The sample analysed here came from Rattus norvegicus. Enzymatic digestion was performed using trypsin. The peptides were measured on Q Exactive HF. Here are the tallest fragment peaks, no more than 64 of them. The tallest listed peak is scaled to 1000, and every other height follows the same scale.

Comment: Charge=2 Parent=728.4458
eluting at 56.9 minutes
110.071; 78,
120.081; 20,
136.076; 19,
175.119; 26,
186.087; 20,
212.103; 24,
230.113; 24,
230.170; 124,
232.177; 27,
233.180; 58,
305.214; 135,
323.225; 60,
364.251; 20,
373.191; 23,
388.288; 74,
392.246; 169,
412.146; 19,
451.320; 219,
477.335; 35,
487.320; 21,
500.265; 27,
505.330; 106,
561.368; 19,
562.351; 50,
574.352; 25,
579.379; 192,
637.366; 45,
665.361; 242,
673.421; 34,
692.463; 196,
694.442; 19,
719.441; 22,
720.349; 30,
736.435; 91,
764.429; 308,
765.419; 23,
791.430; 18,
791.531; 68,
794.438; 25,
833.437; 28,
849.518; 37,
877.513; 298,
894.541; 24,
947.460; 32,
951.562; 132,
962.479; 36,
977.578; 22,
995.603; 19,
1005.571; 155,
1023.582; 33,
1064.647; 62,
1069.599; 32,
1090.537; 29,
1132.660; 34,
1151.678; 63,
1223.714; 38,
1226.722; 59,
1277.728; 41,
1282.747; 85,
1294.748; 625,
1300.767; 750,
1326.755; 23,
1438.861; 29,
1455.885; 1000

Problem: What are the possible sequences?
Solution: [+304.2071]-SIC[+57.0215]VIQK[+304.2071]
ID confidence: almost certain

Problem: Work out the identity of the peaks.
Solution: 305.21: intact tag; 364.25: a1+; 373.19: internal-IC[+57.0215]V; 392.25: b1+; 451.32: y1+; 477.34: a2+; 487.32: b2-H2O+; 505.33: b2+; 561.37: y2-H2O+; 562.35: y2-NH3+; 579.38: y2+; 637.37: a3+; 665.36: b3+; 692.46: y3+; 719.44: prec-H2O++; 736.44: a4+; 764.43: b4+; 791.53: y4+; 849.52: a5+; 877.51: b5+; 951.56: y5+; 977.58: a6+; 1005.57: b6+; 1064.65: y6+; 1455.89: prec+

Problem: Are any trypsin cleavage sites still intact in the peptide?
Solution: None were missed.

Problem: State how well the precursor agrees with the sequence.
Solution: With a calculated m/z of 728.4461, the error comes to -0.4 ppm.

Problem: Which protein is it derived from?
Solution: Misato mitochondrial distribution and morphology regulator 1 (Msto1, A0A8I6AIT8), residues 172 to 178.